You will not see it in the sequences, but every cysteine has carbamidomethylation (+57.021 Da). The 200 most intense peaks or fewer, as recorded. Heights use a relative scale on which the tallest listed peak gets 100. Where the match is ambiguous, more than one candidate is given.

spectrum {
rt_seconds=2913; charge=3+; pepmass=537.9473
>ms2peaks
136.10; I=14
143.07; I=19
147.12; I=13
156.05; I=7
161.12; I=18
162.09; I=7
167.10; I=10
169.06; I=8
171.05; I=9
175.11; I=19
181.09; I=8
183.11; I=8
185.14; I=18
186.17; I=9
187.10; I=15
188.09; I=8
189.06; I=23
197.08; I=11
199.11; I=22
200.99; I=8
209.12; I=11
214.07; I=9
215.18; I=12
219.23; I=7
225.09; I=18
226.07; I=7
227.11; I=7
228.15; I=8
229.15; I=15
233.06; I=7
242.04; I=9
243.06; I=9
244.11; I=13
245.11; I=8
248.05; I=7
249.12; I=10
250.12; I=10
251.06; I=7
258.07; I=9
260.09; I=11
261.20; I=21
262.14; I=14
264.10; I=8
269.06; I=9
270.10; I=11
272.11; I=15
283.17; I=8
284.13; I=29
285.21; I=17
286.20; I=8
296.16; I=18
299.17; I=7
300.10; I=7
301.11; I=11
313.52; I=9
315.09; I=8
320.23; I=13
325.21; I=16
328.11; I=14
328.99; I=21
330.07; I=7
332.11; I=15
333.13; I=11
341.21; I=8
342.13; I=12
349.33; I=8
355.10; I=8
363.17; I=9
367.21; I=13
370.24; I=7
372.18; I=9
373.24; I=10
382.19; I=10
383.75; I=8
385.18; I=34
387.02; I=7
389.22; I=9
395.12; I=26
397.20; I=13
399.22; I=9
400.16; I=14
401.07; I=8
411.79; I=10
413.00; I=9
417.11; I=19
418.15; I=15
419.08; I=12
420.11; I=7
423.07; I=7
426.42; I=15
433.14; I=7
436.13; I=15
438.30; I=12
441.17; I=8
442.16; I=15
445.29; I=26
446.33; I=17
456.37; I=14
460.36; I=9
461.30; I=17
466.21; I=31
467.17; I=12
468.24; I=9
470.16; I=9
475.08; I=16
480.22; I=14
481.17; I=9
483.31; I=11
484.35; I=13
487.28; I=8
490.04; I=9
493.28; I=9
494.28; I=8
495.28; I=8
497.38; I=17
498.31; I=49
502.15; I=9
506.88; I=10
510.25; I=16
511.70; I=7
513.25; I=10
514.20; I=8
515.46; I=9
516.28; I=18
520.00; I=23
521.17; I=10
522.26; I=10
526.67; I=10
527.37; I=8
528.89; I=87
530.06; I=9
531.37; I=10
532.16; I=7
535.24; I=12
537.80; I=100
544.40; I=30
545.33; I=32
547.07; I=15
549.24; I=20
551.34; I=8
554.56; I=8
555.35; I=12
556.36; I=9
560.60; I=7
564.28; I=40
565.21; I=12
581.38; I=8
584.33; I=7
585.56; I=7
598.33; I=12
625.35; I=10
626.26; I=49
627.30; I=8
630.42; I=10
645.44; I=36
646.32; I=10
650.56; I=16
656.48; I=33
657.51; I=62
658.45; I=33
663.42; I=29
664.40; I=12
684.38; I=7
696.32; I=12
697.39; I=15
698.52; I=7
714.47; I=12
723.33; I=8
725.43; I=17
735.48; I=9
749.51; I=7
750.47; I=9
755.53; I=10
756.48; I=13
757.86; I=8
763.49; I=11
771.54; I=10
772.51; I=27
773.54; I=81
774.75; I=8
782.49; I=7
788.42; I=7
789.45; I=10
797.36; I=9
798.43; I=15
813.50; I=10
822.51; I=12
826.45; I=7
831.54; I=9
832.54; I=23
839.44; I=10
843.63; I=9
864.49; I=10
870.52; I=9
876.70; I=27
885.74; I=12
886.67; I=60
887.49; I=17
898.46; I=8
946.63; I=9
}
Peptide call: SHAVACVNQFIISR[Label:13C(6)15N(4)]
Confidence: near certain
Runners-up: none
PTMs: a heavy SILAC label on R14
Chemical formula: C63[13C]6H112N18[15N]4O20S
Backbone bonds with an ion: 10 of 13
Species: Homo sapiens
Observed mass: 1610.820 Da
Order not fixed by the main ion series: S1-H2, V4-A5, V7-N8
Ions assigned: y1 = 185.14, a2 = 197.08, b2 = 225.09, y2 = 272.11, b3 = 296.16, y3 = 385.18, b5 = 466.21, b5 13C = 467.17, y4 = 498.31, b6 = 626.26, b6 13C = 627.30, y5 = 645.44, y5 13C = 646.32, y6 = 773.54

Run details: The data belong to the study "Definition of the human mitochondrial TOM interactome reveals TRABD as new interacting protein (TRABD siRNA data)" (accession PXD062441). The sample analysed here came from Homo sapiens. SILAC-labelled HEK293 Flp-In T-REx cells, siRNA knockdown for 72 h, equal lysate amounts mixed, urea lysis, reduction/alkylation, tryptic in-solution digestion; Vanquish Neo UHPLC coupled to Orbitrap Ascend Tribrid. Conditions of this sample: strain: HEK293 Flp-In T-REx; material: whole cell lysate; medium: SILAC DMEM high glucose with 10% dialyzed FBS; time: 72 h after siRNA transfection; silac mix: TRABD siRNA versus non-targeting siRNA. Enzyme: trypsin. Instrument = Orbitrap Ascend; fragmentation = HCD. Fragments were measured at unit resolution, so match them within 0.5 m/z.